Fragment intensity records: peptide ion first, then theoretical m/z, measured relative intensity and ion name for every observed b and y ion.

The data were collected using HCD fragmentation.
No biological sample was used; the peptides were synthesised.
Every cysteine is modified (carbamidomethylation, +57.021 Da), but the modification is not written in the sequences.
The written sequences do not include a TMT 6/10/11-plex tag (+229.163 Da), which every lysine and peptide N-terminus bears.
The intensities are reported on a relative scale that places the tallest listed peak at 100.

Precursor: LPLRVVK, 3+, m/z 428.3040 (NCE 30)
238.18 6 y2^2
287.71 4 y3^2
343.25 100 b1
355.25 73 b4^2
365.76 5 y4^2
376.28 86 y1
404.78 8 b5^2
454.32 15 b6^2
470.83 72 y6^2
475.34 93 y2
553.39 31 b3
574.41 71 y3
940.65 2 y6

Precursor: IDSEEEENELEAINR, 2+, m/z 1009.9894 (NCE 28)
175.12 40 y1
343.25 40 b1
458.28 100 b2
473.28 60 y4
715.41 20 y6
803.40 20 b5
932.44 20 b6

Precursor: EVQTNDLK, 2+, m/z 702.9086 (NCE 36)
359.21 84 b1
376.28 46 y1
458.28 35 b2
489.36 100 y2
586.34 43 b3
604.39 13 y3
801.43 9 b5
819.48 40 y5
916.46 100 b6
947.54 30 y6
1029.54 15 b7
1046.60 41 y7

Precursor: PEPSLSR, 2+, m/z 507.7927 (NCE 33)
175.12 81 y1
262.15 3 y2
456.27 91 b2
559.32 100 y5
640.35 32 b4
688.36 5 y6
753.43 44 b5
840.47 40 b6

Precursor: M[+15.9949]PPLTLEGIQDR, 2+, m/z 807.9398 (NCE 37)
175.12 57 y1
290.15 5 y2
377.21 44 b1
418.20 5 y3
474.26 2 b2
531.29 3 y4
571.31 8 b3
588.31 49 y5
619.84 43 y11^2
684.40 2 b4
717.35 11 y6
785.44 5 b5
830.44 14 y7
898.53 2 b6
931.48 23 y8
1027.57 2 b7
1044.57 11 y9
1084.59 4 b8
1141.62 30 y10
1238.67 100 y11
1440.76 3 b11

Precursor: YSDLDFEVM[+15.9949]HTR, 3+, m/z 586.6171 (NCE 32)
175.12 11 y1
207.12 3 y3^2
276.17 9 y2
280.63 5 y4^2
330.17 9 y5^2
393.23 3 b1
394.69 5 y6^2
413.23 20 y3
468.22 13 y7^2
480.27 3 b2
525.74 2 y8^2
560.26 23 y4
582.28 2 y9^2
595.29 58 b3
659.33 25 y5
708.38 19 b4
788.37 17 y6
823.40 100 b5
935.44 9 y7
970.47 20 b6
1050.47 4 y8
1099.51 22 b7
1198.58 3 b8
1345.62 2 b9

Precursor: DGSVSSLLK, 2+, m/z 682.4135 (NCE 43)
345.20 29 b1
376.28 100 y1
402.22 12 b2
489.25 37 b3
489.36 38 y2
588.32 18 b4
602.44 9 y3
675.35 16 b5
689.48 9 y4
762.38 29 b6
776.51 11 y5
875.47 14 b7
962.61 2 y7
988.55 7 b8
1019.63 3 y8

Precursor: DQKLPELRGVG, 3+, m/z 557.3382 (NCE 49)
175.11 7 y2
232.13 2 y3
345.20 100 b1
388.23 17 y4
415.76 85 b3^2
472.30 57 b4^2
473.26 34 b2
501.31 74 y5
520.83 6 b5^2
585.35 37 b6^2
630.36 8 y6
641.89 6 b7^2
663.41 4 y10^2
727.41 34 y7
830.51 4 b3
840.49 9 y8
943.60 2 b4
1169.69 7 b6

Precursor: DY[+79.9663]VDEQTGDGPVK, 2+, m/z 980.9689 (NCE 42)
345.20 71 b1
376.28 81 y1
475.34 4 y2
572.40 21 y3
588.23 37 b2
629.42 100 y4
687.30 14 b3
744.45 7 y5
801.47 12 y6
802.32 56 b4
902.51 7 y7
931.36 16 b5
1030.57 2 y8
1059.42 8 b6
1159.62 3 y9
1217.49 2 b8
1332.52 9 b9
1389.54 2 b10